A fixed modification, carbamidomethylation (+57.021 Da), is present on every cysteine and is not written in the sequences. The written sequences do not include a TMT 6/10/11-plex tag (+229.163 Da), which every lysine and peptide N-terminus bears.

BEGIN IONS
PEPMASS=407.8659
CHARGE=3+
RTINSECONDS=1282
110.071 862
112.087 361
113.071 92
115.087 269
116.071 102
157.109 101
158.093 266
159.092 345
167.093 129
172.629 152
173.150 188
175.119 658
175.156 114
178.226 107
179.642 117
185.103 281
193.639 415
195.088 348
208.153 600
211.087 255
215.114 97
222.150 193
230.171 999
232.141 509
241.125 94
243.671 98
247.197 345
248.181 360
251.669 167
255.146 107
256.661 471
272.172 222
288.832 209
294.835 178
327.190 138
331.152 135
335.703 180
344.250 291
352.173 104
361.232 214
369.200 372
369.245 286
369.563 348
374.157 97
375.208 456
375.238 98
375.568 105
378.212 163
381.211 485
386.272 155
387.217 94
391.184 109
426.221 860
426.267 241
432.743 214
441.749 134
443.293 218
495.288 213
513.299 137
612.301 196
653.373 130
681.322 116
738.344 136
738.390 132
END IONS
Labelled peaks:
* 175.119 = y(1)
* 232.141 = y(2)
* 369.200 = y(3)
* 185.103 = y(3)^2
* 426.221 = y(4)
* 612.301 = y(5)
* 386.272 = b(1)
* 193.639 = b(1)^2
* 443.293 = b(2)
* 222.150 = b(2)^2
* 157.109 = y(1)-18
* 158.093 = y(1)-17
* 215.114 = y(2)-17
* 352.173 = y(3)-17
* 681.322 = y(6)-98
* 738.344 = y(7)-98
* 426.267 = b(2)-17
* 256.661 = b(3)-98^2
* 378.212 = b(5)-98^2
* 375.208 = precursor-98^3
* 167.093 = int(GH-28)
* 195.088 = int(GH)
* 110.071 = imm. H
* 112.087 = imm. R-17
* 159.092 = imm. W
* 230.171 = cleaved tag
Putative IDs:
1) RGS(ph)WGHGR (0.99)
Formula: C46[13C]4H78N18[15N]O15P
Monoisotopic mass: 1220.5767 Da
Error: -0.7 ppm
Cleavages seen: 7 of 7
Taxon: Mus musculus
Precursor neutral mass: 1220.576 Da

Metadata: The specimen is from Mus musculus. The sample: strain: mouse embryonic fibroblasts; material: cells; medium: 25 mM glucose medium; extract: Fe-NTA phosphopeptide enrichment; mixed genotypes: IRE1 knockout and IRE1 knockout with IRE1-HA re-expression. The enzyme used for digestion was trypsin. Instrument used: Orbitrap Fusion Lumos. Fragmentation used: HCD.